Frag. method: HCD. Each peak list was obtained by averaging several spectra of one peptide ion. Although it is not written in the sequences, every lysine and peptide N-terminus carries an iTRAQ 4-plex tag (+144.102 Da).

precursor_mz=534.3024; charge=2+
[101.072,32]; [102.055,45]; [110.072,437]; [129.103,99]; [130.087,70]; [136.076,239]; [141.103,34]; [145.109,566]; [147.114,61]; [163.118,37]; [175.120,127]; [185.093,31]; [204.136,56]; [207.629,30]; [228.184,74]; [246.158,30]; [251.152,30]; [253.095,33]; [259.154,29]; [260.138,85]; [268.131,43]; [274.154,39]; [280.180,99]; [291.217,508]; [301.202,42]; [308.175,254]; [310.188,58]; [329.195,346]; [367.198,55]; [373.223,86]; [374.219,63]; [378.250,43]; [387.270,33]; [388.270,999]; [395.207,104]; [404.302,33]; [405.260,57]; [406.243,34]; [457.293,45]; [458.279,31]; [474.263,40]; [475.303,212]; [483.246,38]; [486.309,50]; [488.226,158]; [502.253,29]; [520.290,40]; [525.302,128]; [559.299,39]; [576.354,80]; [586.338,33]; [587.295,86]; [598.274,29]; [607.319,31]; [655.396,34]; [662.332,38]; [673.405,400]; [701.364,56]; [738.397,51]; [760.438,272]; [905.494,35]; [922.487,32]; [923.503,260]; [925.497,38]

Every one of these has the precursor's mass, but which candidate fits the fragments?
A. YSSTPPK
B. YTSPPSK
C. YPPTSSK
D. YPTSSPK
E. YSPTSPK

YSPTSPK, labeled E.

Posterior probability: 99%
Fragment matches: 136.076 -> immonium Y, 145.109 -> cleaved tag, 185.093 -> internal SP, 280.180 -> a1, 291.217 -> y1, 308.175 -> b1, 388.270 -> y2, 395.207 -> b2, 457.293 -> y3-H2O, 458.279 -> y3-NH3, 475.303 -> y3, 525.302 -> precursor-H2O++, 576.354 -> y4, 655.396 -> y5-H2O, 662.332 -> b5-H2O, 673.405 -> y5, 760.438 -> y6